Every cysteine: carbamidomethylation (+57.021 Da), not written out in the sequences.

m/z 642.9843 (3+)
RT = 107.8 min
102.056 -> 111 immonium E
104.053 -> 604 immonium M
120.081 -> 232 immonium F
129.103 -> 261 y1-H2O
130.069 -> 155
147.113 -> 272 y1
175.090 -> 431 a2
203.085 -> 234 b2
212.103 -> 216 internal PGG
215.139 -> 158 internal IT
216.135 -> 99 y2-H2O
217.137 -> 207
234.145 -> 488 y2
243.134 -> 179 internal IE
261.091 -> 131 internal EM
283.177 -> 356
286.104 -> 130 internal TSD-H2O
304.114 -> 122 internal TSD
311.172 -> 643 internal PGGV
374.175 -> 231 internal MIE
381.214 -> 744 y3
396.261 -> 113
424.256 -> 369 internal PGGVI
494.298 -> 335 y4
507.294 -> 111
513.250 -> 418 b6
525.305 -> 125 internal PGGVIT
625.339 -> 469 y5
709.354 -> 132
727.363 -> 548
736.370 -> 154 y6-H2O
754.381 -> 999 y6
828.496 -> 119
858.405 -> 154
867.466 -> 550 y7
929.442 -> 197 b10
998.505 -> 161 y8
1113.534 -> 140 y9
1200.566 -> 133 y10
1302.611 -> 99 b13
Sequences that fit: {"MAPGGVITSDMIEMIFSK": "very high, 99%"}
Mods: none
Elemental formula: C84H139N19O26S3
Theoretical neutral mass: 1925.9301 Da
Mass error: +0.5 ppm
Source protein: Importin subunit alpha-5 (KPNA1, P52294)
Observed mass: 1925.931 Da
Order not fixed by the main ion series: M1-A2, P3-V6, I7-T8

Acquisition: The sample comes from Homo sapiens. Sample conditions: material: bladder tissue; method: LC-MS/MS, Q Exactive HF. For these spectra the fragmentation method was HCD.